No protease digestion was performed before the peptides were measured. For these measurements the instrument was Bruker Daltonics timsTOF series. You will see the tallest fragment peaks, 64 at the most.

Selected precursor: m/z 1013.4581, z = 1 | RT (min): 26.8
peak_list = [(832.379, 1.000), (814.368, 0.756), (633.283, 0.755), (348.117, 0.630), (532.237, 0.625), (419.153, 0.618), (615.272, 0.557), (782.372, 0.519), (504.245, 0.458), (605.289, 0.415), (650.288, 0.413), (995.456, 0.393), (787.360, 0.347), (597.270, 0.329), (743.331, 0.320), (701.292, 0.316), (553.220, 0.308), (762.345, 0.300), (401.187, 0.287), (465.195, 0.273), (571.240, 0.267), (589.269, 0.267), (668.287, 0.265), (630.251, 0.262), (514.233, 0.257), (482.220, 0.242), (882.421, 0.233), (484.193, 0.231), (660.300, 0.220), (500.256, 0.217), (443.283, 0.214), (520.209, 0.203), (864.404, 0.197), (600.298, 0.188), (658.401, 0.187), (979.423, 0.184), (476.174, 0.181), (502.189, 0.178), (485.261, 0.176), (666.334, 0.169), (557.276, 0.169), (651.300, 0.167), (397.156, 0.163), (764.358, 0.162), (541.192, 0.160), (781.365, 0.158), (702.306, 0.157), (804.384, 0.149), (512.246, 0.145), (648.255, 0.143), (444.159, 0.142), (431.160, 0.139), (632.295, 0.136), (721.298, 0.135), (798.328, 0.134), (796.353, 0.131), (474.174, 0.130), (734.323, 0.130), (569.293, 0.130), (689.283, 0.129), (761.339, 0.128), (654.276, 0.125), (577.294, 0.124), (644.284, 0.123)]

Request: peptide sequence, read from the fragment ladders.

The precursor at m/z 1013.4581, charge 1+, has a neutral mass of 1012.451 Da.

The y ions, taken from the C-terminus, build up from water plus a proton (19.018):
y 482.220: +463.202 = a stretch that the mass alone does not identify
y 666.334: +184.114 = possibly A + L/I
y 781.365: +115.031 = D
From the end of the y ladder to the whole peptide (MH+): 232.09 = possibly M + T

b ladder, read from the N-terminal end, beginning with a proton (1.007):
b 348.117: +347.110 = a stretch that the mass alone does not identify
b 419.153: +71.036 = A
b 532.237: +113.084 = L/I
b 633.283: +101.046 = T
b 761.339: +128.056 = Q
b 832.379: +71.040 = A
Gap between the last b ion and the whole peptide (MH+, less water): 163.07 = Y

Sequence with mass gaps: [gap 232.09]DALTQAY. L = Leu or Ile.

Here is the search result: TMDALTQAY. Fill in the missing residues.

TM weighs 232.088, for the gap of 232.09.
Total: 1012.454 Da calculated, 1012.451 Da from the precursor.

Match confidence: 99%
What each peak is:
482.22 y4
666.33 y6
781.37 y7
348.12 b3
419.15 b4
532.24 b5
633.28 b6
761.34 b7
832.38 b8
465.20 y4-NH3
577.29 y5-H2O
514.23 b5-H2O
615.27 b6-H2O
743.33 b7-H2O
814.37 b8-H2O
504.25 a5
605.29 a6
804.38 a8